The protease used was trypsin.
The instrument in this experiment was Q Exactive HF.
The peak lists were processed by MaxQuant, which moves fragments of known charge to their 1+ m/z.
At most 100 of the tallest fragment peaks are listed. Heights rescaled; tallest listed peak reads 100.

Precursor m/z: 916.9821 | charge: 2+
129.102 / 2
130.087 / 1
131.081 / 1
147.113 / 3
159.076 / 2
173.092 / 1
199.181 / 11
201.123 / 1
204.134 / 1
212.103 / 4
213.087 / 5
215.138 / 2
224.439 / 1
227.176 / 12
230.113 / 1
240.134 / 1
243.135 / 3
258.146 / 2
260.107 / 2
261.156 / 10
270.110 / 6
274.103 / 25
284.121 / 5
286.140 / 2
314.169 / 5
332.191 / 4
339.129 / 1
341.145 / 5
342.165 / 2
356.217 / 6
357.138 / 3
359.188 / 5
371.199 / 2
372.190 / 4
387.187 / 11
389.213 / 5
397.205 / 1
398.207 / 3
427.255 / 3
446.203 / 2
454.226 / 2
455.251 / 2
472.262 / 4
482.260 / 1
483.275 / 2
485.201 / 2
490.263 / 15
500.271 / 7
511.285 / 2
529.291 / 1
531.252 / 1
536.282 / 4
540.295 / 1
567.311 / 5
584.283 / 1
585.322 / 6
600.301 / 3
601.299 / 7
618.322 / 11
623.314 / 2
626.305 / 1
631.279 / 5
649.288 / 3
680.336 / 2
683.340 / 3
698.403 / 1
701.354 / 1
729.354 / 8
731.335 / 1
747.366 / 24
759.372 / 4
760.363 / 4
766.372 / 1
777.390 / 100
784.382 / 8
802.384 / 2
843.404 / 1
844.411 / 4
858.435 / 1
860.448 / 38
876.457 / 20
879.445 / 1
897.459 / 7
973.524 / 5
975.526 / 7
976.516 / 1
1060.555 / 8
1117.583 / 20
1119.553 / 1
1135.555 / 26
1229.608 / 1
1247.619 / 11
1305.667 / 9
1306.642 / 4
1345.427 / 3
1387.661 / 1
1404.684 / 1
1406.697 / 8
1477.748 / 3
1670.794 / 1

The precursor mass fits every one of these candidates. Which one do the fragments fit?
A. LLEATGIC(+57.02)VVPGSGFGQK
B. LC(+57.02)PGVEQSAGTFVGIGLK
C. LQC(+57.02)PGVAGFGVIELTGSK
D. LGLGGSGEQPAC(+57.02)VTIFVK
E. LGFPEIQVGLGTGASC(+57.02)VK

Answer A: LLEATGIC(+57.02)VVPGSGFGQK. Matched b and y ions by option: 19 for A, 2 for B, 2 for C, 2 for D and 2 for E.

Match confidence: strong, 95%
Peaks accounted for: 129.10 [y1-H2O]; 130.09 [y1-NH3]; 131.08 [internal-TG-CO]; 147.11 [y1]; 159.08 [internal-TG]; 173.09 [internal-AT]; 199.18 [a2]; 212.10 [internal-ATG-H2O]; 215.14 [internal-LE-CO]; 227.18 [b2]; 230.11 [internal-ATG]; 243.14 [internal-LE]; 258.15 [y2-NH3]; 260.11 [internal-C(+57.02)V]; 314.17 [internal-LEA]; 332.19 [y3]; 356.22 [b3]; 427.26 [b4]; 446.20 [internal-PGSGF]; 472.26 [internal-IC(+57.02)VV]; 536.28 [y5]; 567.31 [b6-H2O]; 585.32 [b6]; 623.31 [y6]; 680.34 [y7]; 698.40 [b7]; 759.37 [y8-H2O]; 760.36 [y8-NH3]; 777.39 [y8]; 858.44 [b8]; 860.45 [y17 2+]; 876.46 [y9]; 975.53 [y10]; 1135.56 [y11]; 1305.67 [y13]; 1406.70 [y14]; 1477.75 [y15]